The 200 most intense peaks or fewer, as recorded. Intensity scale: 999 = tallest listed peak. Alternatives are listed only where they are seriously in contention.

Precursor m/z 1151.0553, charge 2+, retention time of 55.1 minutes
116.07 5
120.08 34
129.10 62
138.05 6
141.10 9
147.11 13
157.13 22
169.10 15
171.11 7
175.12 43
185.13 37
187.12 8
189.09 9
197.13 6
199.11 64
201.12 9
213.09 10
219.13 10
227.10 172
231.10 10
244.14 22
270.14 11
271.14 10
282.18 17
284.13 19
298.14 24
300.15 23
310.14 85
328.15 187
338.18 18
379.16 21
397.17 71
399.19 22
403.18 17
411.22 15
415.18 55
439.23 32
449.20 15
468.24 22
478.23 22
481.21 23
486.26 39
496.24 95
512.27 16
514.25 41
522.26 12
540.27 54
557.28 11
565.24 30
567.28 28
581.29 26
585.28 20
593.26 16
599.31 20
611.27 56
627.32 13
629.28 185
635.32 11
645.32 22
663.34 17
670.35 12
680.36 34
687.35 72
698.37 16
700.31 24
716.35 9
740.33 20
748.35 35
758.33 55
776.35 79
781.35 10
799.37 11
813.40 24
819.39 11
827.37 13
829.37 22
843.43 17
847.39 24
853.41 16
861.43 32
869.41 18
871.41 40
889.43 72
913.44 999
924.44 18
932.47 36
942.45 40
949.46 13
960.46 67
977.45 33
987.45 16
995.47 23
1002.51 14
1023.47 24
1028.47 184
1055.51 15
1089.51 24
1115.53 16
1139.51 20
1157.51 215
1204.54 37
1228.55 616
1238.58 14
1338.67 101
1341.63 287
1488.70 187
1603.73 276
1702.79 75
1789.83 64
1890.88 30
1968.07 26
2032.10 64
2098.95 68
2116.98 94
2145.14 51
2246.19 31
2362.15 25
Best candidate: IAPETSVDFIAEDPEFTTYR, 99%
Monoisotopic mass: 2300.0849 Da | Mass error: +4.9 ppm | Explained intensity: 70% | Cleavages seen: 16 of 19 | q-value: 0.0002 | Measured neutral mass: 2300.096 Da
Annotation: 120.08: imm F; 157.13: a2; 175.12: y1; 185.13: b2; 189.09: int. TS; 213.09: int. DP; 227.10: int. PE; 231.10: int. ET; 310.14: int. PET-H2O; 328.15: int. PET; 338.18: y2; 399.19: int. APET; 403.18: int. TSVD; 411.22: b4; 415.18: int. PETS; 439.23: y3; 449.20: int. SVDF; 512.27: b5; 514.25: int. PETSV; 540.27: y4; 581.29: b6-H2O; 599.31: b6; 629.28: int. PETSVD; 680.36: b7-H2O; 687.35: y5; 698.37: b7; 799.37: y6-NH3; 813.40: b8; 913.44: y7; 932.47: a9; 942.45: b9-H2O; 960.46: b9; 1028.47: y8; 1139.51: y9-H2O; 1157.51: y9; 1228.55: y10; 1341.63: y11; 1488.70: y12; 1603.73: y13; 1702.79: y14; 1789.83: y15; 1890.88: y16; 2098.95: y18-H2O; 2116.98: y18

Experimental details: Enzyme: trypsin.